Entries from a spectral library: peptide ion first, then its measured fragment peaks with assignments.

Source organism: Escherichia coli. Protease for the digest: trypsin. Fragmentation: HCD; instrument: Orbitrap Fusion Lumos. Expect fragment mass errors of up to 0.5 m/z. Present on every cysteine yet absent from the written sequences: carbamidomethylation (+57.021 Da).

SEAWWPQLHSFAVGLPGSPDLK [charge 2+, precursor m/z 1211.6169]
713.4 1.00 (y7)
159.1 0.71 (immonium W)
472.3 0.54 (y4)
288.2 0.52 (b3)
260.3 0.40 (y2)
714.4 0.36 (y7 13C)
454.3 0.33
217.2 0.28 (b2)
474.3 0.27 (b4)
446.2 0.23 (a4)
213.2 0.23
339.3 0.22
226.2 0.22
1050.7 0.21
242.2 0.21 (y2-H2O)
781.4 0.19
883.5 0.18 (y9)
695.4 0.18 (y7-H2O)
326.2 0.17
937.5 0.16
258.2 0.16
531.3 0.16
429.2 0.15
476.3 0.15
129.1 0.14 (y1-H2O)
880.5 0.14
473.2 0.14 (y4 13C)
230.2 0.13
712.4 0.13
147.1 0.12 (y1)
448.4 0.12
567.4 0.12
559.3 0.12 (y5)
1051.6 0.11
542.3 0.11 (y5-NH3)
881.6 0.10
436.3 0.10
300.2 0.10
660.3 0.10 (b5)
938.5 0.10
Probability correct: 99%